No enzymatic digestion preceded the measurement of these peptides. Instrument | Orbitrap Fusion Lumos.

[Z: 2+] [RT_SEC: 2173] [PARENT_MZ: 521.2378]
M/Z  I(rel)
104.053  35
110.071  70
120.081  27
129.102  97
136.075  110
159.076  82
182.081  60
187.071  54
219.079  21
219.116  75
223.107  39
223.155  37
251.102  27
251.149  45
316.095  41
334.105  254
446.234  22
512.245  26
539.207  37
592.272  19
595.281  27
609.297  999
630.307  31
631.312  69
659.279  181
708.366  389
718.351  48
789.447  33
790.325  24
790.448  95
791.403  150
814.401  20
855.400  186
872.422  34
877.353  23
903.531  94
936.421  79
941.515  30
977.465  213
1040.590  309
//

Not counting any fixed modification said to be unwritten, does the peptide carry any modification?
Yes, it is modified: oxidation on M3.

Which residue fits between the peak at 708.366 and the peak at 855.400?
Peak-to-peak difference 147.034; matches methionine (M) with oxidation, residue mass 147.035.

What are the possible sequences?
  DAM(ox)VPRSSY (0.99)

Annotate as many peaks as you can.
104.053 immonium M; 136.075 immonium Y; 159.076 a2+; 182.081 y1+; 187.071 b2+; 219.079 internal AM(ox); 251.102 y2-H2O+; 316.095 b3-H2O+; 334.105 b3+; 512.245 y4+; 592.272 y5-NH3+; 609.297 y5+; 708.366 y6+; 791.403 y7-CH4SO+; 855.400 y7+

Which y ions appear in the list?
y1, y4, y5, y6 and y7.